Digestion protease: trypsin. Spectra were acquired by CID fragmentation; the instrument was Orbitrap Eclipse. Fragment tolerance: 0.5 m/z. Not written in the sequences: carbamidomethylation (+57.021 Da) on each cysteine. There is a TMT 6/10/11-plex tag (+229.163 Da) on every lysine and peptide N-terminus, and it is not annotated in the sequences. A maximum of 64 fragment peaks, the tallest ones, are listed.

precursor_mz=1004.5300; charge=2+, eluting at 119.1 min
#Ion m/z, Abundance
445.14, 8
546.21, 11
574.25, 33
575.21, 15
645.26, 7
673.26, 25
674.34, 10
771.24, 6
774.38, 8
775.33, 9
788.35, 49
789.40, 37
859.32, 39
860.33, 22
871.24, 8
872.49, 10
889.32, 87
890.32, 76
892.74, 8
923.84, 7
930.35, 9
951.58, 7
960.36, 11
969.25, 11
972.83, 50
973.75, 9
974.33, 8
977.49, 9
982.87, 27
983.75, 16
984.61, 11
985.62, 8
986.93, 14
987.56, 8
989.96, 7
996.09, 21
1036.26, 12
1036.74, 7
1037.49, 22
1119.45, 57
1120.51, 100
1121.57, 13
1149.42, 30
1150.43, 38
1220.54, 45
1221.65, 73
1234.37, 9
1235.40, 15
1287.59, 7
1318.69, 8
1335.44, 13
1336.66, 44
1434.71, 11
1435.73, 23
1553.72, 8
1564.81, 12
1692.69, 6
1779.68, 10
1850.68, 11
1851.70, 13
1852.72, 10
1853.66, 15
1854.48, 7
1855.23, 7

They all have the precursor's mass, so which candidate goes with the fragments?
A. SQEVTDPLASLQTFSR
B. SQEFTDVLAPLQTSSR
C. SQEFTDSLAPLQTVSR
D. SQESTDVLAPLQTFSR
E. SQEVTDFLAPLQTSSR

SQEVTDFLAPLQTSSR, candidate E. The b and y ion matches total 10 for A, 10 for B, 6 for C, 4 for D and 15 for E.

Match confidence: secure, 99%
Matched peaks: b2 at 445.14; a3 at 546.21; b3 at 574.25; b3 13C at 575.21; a4 at 645.26; b4 at 673.26; b4 13C at 674.34; y7-NH3 at 771.24; b5 at 774.38; y7 at 788.35; y8 at 859.32; y8 13C at 860.33; b6-H2O at 871.24; b6 at 889.32; b7 at 1036.26; y10 at 1119.45; b8 at 1149.42; b9 at 1220.54; y12-NH3 at 1318.69; y12 at 1335.44; y13 at 1434.71